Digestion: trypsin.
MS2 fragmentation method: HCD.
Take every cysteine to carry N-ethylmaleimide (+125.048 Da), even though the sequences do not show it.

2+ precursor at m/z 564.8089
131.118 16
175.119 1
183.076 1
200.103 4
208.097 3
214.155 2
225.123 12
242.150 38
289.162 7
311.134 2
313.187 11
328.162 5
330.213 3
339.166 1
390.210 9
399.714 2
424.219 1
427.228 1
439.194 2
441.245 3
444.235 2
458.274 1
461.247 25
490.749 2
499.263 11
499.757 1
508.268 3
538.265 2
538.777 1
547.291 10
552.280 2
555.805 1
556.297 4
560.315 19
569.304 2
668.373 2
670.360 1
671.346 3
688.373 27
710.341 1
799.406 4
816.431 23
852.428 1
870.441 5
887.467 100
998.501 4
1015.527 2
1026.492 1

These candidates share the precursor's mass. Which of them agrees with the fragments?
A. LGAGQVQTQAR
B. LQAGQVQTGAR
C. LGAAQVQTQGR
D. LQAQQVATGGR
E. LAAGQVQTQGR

D; LQAQQVATGGR. Matched b and y fragment ions: 7 for A, 8 for B, 12 for C, 16 for D and 9 for E.

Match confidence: almost certain, 99%
Ions assigned: 175.119 -> y1 | 200.103 -> internal QA | 214.155 -> a2 | 225.123 -> b2-NH3 | 242.150 -> b2 | 289.162 -> y3 | 313.187 -> b3 | 328.162 -> internal QAQ | 390.210 -> y4 | 399.714 -> y8-H2O++ | 424.219 -> b4-NH3 | 427.228 -> internal AQQV | 441.245 -> b4 | 444.235 -> y9++ | 461.247 -> y5 | 499.263 -> y10-H2O++ | 499.757 -> y10-NH3++ | 508.268 -> y10++ | 552.280 -> b5-NH3 | 555.805 -> parent-H2O++ | 556.297 -> parent-NH3++ | 560.315 -> y6 | 569.304 -> b5 | 668.373 -> b6 | 670.360 -> y7-H2O | 671.346 -> y7-NH3 | 688.373 -> y7 | 799.406 -> y8-NH3 | 816.431 -> y8 | 870.441 -> y9-NH3 | 887.467 -> y9 | 998.501 -> y10-NH3 | 1015.527 -> y10